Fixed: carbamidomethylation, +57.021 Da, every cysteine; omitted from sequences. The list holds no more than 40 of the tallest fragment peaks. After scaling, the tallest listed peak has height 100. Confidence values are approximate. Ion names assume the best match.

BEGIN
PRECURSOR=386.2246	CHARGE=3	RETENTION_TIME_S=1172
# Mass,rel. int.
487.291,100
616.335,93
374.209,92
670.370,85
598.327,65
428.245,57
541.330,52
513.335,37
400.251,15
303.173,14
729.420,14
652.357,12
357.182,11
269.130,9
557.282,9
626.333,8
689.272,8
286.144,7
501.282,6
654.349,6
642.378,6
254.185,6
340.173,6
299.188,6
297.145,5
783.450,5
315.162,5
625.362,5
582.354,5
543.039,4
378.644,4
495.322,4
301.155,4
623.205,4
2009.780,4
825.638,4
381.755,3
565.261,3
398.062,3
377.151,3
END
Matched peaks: 303.173 -> y(2) +QR, 374.209 -> y(3) +A, 487.291 -> y(4) +L, 616.335 -> y(5) +E, 729.420 -> y(6) +L, 315.162 -> b(3) +KGE, 428.245 -> b(4) +L, 541.330 -> b(5) +L, 670.370 -> b(6) +E, 783.450 -> b(7) +L, 286.144 -> y(2)-NH3, 357.182 -> y(3)-NH3, 598.327 -> y(5)-H2O, 652.357 -> b(6)-H2O, 400.251 -> a(4), 513.335 -> a(5), 642.378 -> a(6)
Best match: KGELLELAQR
Reliability: 99%
Mods: none
Molecular formula: C50H89N15O16
Calculated mass: 1155.6612 Da
Error: -7.9 ppm
Protein: Uncharacterized protein (PDIGIT_LOCUS184, A0A9W4XFZ5)
Position in protein: 11-20
Stretches of unproven order: K1-E3, Q9-R10

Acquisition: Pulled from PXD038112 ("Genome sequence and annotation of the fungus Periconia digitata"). Sample organism: Periconia digitata. The sample: strain: Y3 (CNCM I-4278); material: mycelium. Protease: trypsin. Source instrument: timsTOF Pro.